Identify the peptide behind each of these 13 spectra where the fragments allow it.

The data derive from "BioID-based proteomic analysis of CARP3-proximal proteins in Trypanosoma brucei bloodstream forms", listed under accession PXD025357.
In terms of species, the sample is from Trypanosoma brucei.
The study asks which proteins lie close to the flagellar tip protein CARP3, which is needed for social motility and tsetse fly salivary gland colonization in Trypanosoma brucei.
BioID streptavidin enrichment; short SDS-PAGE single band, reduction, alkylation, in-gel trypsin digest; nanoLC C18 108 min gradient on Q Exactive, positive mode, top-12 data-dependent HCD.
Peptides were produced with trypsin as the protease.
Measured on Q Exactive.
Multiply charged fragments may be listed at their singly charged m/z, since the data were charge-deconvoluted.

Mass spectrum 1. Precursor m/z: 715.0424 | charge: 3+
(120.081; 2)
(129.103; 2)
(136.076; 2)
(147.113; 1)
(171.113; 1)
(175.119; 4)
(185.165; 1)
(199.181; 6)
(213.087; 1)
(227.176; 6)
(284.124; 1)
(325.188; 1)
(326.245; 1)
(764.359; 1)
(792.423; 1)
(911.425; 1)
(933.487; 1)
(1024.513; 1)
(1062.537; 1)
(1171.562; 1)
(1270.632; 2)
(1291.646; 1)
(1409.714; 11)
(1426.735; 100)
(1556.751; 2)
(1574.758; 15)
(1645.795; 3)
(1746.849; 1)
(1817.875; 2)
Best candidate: ILVATAPDATQEDIDDVTKK
Assignment confidence: 90%
Not ruled out: none
Error: -0.1 ppm
Order taken from the database: P7-A9, T10-Q11, D13-K19
Peak identities: 1574.758 y14, 199.181 a2, 227.176 b2, 1645.795 y15, 129.103 y1-H2O, 1817.875 y17, 1556.751 y14-H2O, 1062.537 y9, 1291.646 y11, 284.124 APD internal, 1746.849 y16, 933.487 y8, 326.245 b3, 147.113 y1

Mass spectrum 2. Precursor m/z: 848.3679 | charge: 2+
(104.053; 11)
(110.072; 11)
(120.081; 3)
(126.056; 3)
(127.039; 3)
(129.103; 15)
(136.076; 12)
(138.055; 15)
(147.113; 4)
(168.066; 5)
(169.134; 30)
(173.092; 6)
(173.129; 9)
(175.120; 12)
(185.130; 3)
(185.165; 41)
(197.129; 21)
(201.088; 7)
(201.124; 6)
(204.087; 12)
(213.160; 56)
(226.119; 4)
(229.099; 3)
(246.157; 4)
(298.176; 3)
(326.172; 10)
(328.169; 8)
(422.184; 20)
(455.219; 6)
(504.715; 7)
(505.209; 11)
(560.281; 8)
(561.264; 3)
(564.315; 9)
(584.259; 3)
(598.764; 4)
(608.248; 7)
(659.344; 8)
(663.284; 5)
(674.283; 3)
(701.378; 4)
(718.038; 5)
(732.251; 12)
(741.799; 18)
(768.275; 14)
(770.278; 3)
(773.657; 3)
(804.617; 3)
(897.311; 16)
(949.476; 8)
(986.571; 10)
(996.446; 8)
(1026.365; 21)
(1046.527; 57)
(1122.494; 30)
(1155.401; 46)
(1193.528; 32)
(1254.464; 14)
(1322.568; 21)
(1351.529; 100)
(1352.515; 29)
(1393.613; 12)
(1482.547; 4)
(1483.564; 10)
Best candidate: IVMPVEEEC[Carbamidomethyl]ADSC[Carbamidomethyl]R as its M+1 isotope
Assignment confidence: 99%
Not ruled out: none
Order taken from the database: I1-V2, A10-D11, S12-C13
Peak identities: 1351.529 y11, 213.160 b2, 1155.401 y9, 185.165 a2, 169.134 PV-CO internal, 197.129 PV internal, 1026.365 y8, 422.184 y3, 741.799 y12(2+), 897.311 y7, 768.275 y6, 1254.464 y10, 175.120 y1, 104.053 Imm-M, 326.172 PVE internal, 328.169 VMP internal, 608.248 y5, 1482.547 y12, 229.099 MP internal, 584.259 PVEEE internal

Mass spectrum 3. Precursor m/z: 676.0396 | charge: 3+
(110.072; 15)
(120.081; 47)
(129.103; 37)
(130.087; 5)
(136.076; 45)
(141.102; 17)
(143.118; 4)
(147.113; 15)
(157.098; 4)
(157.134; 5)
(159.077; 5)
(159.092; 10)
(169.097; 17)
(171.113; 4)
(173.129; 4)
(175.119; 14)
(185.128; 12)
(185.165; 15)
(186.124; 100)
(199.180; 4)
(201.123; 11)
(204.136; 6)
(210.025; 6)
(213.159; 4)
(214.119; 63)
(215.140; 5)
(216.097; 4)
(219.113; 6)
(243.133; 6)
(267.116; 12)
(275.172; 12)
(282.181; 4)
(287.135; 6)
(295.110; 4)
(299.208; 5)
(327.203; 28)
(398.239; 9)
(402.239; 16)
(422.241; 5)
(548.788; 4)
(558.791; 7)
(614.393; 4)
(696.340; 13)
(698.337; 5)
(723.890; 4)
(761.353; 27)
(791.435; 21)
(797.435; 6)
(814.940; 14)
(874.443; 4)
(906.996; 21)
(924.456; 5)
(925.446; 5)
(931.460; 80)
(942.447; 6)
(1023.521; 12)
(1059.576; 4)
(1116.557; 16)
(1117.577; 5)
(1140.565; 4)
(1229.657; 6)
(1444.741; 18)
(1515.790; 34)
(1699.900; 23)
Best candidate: NVLAIASGALK[Carbamidomethyl]GLGTENNAR
Assignment confidence: 75%
Not ruled out: other (25%)
Peak identities: 186.124 a2, 931.460 y9, 214.119 b2, 1515.790 y15, 327.203 b3, 761.353 y7, 1699.900 y17, 906.996 y18(2+), 1444.741 y14, 185.165 VL-CO internal, 814.940 y16(2+), 175.119 y1, 185.128 LA internal, 398.239 b4, 558.791 y10(2+), 287.135 ASGA internal, 1229.657 y11, 157.134 LA-CO internal, 159.077 AS internal, 299.208 a3, 143.118 GL-CO internal, 213.159 VL internal, 216.097 ASG internal, 874.443 y8, 171.113 GL internal

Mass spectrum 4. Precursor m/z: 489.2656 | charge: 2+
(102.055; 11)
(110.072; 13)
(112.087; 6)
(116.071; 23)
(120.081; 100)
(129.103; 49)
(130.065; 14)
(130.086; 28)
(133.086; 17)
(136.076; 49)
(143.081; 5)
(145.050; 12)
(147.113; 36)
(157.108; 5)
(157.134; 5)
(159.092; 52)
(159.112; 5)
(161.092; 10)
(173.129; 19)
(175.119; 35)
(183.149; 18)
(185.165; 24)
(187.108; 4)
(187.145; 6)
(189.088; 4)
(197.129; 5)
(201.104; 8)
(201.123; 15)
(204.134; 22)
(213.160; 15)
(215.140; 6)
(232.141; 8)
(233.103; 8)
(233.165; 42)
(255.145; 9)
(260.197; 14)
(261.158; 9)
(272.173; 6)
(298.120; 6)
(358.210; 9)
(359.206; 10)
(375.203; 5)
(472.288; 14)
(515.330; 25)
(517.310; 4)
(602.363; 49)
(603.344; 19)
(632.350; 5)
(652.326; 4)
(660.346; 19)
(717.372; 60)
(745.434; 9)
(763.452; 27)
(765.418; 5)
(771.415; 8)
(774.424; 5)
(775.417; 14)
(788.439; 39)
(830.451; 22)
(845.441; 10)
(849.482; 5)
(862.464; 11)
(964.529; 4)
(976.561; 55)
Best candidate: STWSGLLGR as its M+1 isotope
Assignment confidence: 99%
Not ruled out: none
Order taken from the database: S1-T2, G5-L7
Peak identities: 159.092 Imm-W, 602.363 y6, 788.439 y7, 175.119 y1, 515.330 y5, 161.092 a2, 232.141 y2, 771.415 y7-NH3, 112.087 Imm-R-NH3, 157.108 y1-H2O, 189.088 b2

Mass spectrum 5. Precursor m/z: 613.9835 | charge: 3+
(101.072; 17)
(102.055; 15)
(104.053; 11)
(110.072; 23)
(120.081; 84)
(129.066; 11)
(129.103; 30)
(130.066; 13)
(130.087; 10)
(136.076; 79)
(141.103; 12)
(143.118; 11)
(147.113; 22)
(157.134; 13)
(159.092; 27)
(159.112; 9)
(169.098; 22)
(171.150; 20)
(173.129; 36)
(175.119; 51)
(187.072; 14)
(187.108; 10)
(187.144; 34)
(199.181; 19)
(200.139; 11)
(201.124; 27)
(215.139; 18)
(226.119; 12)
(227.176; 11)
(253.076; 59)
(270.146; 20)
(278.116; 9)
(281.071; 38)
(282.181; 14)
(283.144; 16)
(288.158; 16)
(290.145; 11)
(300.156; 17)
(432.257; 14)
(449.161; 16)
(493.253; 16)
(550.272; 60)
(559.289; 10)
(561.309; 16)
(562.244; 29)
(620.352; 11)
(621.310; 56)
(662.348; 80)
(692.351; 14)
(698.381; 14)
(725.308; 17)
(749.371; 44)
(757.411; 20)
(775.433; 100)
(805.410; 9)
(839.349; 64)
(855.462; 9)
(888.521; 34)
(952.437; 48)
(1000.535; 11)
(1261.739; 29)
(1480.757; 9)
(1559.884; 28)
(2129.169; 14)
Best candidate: C[Pyro-carbamidomethyl]HPAIYNLLLTEKER
Assignment confidence: 75%
Not ruled out: other (25%)
Peak identities: 775.433 y6, 662.348 y5, 136.076 Imm-Y, 839.349 b7, 253.076 a2, 175.119 y1, 952.437 b8, 281.071 b2, 888.521 y7, 187.144 LT-CO internal, 562.244 b5, 1559.884 y13, 110.072 Imm-H, 169.098 PA internal, 199.181 LL-CO internal, 215.139 LT internal, 725.308 b6, 449.161 b4, 102.055 Imm-E, 432.257 y3, 282.181 PAI internal, 141.103 PA-CO internal, 227.176 LL internal, 559.289 PAIYN internal, 278.116 YN internal

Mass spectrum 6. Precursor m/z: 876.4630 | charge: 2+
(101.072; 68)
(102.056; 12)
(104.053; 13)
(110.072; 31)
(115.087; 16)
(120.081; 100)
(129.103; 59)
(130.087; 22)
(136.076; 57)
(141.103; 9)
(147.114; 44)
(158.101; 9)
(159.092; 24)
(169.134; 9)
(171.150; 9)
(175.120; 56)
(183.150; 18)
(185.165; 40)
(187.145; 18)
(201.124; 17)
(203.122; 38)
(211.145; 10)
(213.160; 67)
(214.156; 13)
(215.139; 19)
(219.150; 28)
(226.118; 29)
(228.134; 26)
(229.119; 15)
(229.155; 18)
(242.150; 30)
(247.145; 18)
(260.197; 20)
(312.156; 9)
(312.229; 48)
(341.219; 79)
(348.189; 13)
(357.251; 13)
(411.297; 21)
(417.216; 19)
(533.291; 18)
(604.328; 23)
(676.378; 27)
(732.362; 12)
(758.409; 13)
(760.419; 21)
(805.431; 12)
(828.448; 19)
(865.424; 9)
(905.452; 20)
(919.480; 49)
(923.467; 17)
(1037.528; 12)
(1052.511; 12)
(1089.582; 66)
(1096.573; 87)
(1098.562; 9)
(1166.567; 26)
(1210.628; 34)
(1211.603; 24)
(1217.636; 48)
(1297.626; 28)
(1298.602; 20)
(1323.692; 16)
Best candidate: VLQIMENYGVASADIK as its M+1 isotope
Assignment confidence: 90%
Not ruled out: none
Order taken from the database: V1-L2, N7-Y8, G9-V10, S12-D14
Peak identities: 341.219 b3, 101.072 Imm-Q, 213.160 b2, 129.103 y1-H2O, 136.076 Imm-Y, 147.114 y1, 185.165 a2, 1297.626 y12, 228.134 GVA internal, 1166.567 y11, 604.328 y6, 130.087 y1-NH3, 760.419 y8, 260.197 y2, 533.291 y5, 104.053 Imm-M, 102.056 Imm-E, 1037.528 y10

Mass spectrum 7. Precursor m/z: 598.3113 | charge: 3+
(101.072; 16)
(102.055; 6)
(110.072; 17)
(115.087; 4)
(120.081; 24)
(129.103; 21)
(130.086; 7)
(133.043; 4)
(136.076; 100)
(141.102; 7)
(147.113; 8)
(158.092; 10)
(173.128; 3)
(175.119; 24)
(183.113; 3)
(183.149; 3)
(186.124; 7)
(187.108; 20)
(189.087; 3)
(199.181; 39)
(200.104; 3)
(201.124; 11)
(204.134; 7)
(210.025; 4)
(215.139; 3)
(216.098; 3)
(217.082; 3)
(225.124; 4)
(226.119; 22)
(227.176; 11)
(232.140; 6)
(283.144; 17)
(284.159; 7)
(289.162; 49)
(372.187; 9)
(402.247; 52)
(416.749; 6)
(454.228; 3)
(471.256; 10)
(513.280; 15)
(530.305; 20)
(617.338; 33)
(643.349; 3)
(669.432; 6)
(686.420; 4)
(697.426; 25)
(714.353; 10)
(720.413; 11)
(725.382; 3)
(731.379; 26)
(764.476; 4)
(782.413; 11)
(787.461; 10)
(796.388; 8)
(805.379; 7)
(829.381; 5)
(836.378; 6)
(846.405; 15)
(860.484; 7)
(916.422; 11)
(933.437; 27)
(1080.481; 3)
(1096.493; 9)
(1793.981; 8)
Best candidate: LLGK[Carbamidomethyl]EVYSDNSQLGGR
Assignment confidence: 65%
Not ruled out: LLGKE[Carbamidomethyl]VYSDNSQLGGR (5%); other (30%)
The peaks do not settle the modification site.
Peak identities, assuming the first: 136.076 Imm-Y, 402.247 y4, 289.162 y3, 199.181 a2, 617.338 y6, 933.437 y9, 731.379 y7, 697.426 b6, 175.119 y1, 530.305 y5, 101.072 Imm-Q, 513.280 y5-NH3, 846.405 y8, 227.176 b2, 158.092 y1-NH3, 471.256 GK[Carbamidomethyl]EV internal, 714.353 y7-NH3, 1096.493 y10, 372.187 GK[Carbamidomethyl]E internal, 860.484 b7, 669.432 a6, 102.055 Imm-E, 232.140 y2, 829.381 y8-NH3, 216.098 SQ internal

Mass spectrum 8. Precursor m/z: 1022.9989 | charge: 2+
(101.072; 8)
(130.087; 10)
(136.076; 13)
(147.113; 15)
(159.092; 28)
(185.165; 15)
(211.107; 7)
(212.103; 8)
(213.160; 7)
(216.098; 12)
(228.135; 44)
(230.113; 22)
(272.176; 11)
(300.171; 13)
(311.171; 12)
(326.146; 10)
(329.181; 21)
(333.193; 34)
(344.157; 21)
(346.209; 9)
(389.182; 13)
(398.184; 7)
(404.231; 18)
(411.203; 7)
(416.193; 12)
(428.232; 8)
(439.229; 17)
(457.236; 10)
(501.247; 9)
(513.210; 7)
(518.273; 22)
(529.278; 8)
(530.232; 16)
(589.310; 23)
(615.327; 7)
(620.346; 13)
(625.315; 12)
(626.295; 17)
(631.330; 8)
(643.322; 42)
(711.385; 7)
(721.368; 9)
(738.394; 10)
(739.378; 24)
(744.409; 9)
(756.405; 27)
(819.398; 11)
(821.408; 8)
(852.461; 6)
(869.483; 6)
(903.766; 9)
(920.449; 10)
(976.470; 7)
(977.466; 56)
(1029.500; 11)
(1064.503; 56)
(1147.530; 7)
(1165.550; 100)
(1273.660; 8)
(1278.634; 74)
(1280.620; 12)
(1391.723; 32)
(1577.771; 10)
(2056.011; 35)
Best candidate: IFSEM[Oxidation]FGSNTAVIQWAAR as its M+1 isotope
Assignment confidence: 55%
Not ruled out: other (45%)
Peak identities: 159.092 Imm-W, 300.171 y3-NH3, 744.409 y6, 101.072 Imm-Q, 631.330 y5, 1273.660 y12

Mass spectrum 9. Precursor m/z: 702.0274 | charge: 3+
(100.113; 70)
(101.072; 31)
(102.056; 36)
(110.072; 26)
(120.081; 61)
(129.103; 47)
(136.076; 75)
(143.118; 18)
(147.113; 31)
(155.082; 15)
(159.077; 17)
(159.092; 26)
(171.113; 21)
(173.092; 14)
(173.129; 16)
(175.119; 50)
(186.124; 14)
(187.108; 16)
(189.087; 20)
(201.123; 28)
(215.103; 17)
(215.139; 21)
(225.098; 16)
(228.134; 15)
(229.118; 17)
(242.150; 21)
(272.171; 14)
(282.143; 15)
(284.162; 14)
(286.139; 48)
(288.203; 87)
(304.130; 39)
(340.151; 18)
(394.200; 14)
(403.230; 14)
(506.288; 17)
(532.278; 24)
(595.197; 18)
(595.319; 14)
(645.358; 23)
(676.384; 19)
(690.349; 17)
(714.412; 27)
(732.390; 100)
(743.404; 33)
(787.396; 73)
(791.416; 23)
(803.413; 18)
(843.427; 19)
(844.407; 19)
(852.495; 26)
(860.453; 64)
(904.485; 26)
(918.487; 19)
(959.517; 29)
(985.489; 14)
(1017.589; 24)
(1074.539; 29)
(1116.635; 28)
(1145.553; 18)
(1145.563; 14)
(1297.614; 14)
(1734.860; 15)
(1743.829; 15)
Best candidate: STIQK[Carbamidomethyl]VC[Carbamidomethyl]GVDVQSIEDLR
Assignment confidence: 70%
Not ruled out: other (30%)
Peak identities: 732.390 y6, 288.203 y2, 860.453 y7, 175.119 y1, 102.056 Imm-E, 101.072 Imm-Q, 959.517 y8, 1074.539 y9, 714.412 b6, 532.278 y4, 645.358 y5, 189.087 b2, 843.427 y7-NH3, 1145.563 b10, 284.162 b3-H2O, 403.230 y3

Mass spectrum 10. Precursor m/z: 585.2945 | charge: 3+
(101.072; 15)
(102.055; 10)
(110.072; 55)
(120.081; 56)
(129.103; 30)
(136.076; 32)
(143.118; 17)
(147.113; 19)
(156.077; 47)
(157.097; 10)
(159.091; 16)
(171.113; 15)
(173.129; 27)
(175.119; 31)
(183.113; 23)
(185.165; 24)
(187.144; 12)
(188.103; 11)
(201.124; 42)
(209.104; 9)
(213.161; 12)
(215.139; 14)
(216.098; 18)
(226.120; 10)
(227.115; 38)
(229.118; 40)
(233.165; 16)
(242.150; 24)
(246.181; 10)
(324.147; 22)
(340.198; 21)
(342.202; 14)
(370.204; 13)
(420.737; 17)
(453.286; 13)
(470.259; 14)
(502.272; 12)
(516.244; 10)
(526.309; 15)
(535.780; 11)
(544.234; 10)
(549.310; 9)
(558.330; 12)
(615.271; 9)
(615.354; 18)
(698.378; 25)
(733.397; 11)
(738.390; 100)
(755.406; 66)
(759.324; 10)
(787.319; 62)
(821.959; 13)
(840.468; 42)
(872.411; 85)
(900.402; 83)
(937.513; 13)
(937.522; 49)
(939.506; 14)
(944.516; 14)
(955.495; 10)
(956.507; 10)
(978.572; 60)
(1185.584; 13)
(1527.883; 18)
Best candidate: FC[Carbamidomethyl]VHADGIVGGSTLLAH
Assignment confidence: 99%
Not ruled out: none
Error: -0.0 ppm
Order taken from the database: F1-H4, D6-G7, G11-T13
Peak identities: 872.411 a8, 900.402 b8, 755.406 y8, 787.319 b7, 120.081 Imm-F, 110.072 Imm-H, 156.077 y1, 227.115 y2, 698.378 y7, 340.198 y3, 453.286 y4, 544.234 b4, 759.324 a7, 615.271 b5, 209.104 y2-H2O

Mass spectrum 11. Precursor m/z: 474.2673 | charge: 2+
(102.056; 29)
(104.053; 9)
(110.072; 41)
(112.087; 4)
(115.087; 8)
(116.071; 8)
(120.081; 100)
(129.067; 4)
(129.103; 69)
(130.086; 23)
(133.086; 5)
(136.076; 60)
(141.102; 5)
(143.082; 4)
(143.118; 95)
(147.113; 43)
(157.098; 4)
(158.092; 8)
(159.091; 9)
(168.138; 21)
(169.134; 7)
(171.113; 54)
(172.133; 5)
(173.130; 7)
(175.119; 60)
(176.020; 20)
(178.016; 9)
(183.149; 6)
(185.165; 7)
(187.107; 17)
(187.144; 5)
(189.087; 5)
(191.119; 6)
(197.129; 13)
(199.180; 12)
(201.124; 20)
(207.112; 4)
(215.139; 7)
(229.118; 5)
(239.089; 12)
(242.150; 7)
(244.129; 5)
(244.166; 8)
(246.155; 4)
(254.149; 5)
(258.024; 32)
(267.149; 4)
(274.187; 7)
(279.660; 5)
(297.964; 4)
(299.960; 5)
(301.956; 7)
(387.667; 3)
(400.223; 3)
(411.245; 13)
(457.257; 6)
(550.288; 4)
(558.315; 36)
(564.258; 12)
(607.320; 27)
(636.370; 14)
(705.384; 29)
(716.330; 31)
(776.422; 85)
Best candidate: GIAFFHVR as its M+1 isotope
Assignment confidence: 99%
Not ruled out: none
Order taken from the database: G1-I2
Peak identities: 120.081 Imm-F, 143.118 a2, 776.422 y6, 175.119 y1, 171.113 b2, 110.072 Imm-H, 558.315 y4, 705.384 y5, 411.245 y3, 158.092 y1-NH3, 274.187 y2, 242.150 b3, 279.660 y4(2+), 112.087 Imm-R-NH3

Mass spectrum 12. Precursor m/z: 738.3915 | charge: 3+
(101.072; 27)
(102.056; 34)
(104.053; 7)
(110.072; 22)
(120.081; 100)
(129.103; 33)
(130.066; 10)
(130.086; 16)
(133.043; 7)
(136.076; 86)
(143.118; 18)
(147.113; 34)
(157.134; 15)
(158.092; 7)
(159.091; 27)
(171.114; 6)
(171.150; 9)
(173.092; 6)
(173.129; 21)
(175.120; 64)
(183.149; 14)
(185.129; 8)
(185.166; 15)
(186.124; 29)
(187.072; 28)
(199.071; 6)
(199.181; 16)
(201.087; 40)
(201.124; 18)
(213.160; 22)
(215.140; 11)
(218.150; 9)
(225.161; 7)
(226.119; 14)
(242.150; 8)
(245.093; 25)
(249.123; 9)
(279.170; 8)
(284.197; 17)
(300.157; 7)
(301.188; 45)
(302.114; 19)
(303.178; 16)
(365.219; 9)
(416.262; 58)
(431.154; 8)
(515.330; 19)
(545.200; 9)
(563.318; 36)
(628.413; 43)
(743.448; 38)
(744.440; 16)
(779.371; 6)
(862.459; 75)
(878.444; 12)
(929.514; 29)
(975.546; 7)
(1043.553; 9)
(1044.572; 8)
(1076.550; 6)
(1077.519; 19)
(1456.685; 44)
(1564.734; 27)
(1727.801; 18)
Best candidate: AELPGAALADADAALGIEPTFAK as its M+1 isotope
Assignment confidence: 90%
Not ruled out: none
Order taken from the database: A1-E2, L3-A14, G16-E18, P19-T20
Peak identities: 120.081 Imm-F, 862.459 y8, 201.087 b2, 563.318 y5, 147.113 y1, 102.056 Imm-E, 129.103 y1-H2O, 1077.519 b12-H2O, 201.124 y2-NH3, 284.197 LGI internal, 130.086 y1-NH3, 226.119 PGA internal, 218.150 y2, 365.219 y3, 242.150 ALG internal, 975.546 y9, 300.157 LAD internal, 173.092 a2

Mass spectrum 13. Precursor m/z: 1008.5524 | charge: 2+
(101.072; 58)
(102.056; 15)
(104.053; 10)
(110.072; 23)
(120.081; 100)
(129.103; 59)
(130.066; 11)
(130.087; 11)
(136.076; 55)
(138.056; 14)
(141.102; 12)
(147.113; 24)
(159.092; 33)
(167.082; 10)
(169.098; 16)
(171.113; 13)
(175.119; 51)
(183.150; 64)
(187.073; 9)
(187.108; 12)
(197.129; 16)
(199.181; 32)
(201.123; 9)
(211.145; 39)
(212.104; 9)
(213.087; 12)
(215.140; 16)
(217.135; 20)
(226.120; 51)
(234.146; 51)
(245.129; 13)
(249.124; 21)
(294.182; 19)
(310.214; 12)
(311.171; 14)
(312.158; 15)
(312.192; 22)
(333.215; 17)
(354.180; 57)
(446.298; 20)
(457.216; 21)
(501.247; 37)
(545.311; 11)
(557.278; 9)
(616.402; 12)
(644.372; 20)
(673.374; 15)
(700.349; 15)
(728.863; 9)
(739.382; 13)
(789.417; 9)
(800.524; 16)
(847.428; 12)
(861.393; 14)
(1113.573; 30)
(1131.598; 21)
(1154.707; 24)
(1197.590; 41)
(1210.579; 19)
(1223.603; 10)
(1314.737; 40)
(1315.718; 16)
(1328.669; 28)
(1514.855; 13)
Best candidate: FPQQSIC[Carbamidomethyl]GPSLLAGLIVSK as its M+1 isotope
Assignment confidence: 99%
Not ruled out: none
Order taken from the database: F1-P2, S5-I6, G8-L11, G14-L15
Peak identities: 120.081 Imm-F, 129.103 y1-H2O, 101.072 Imm-Q, 354.180 PQQ internal, 234.146 y2, 1314.737 y13, 501.247 b4, 1328.669 b12, 1154.707 y12, 147.113 y1, 446.298 y4, 217.135 a2, 333.215 y3, 800.524 y8, 861.393 b7, 1514.855 y15, 245.129 b2, 616.402 y6, 130.087 y1-NH3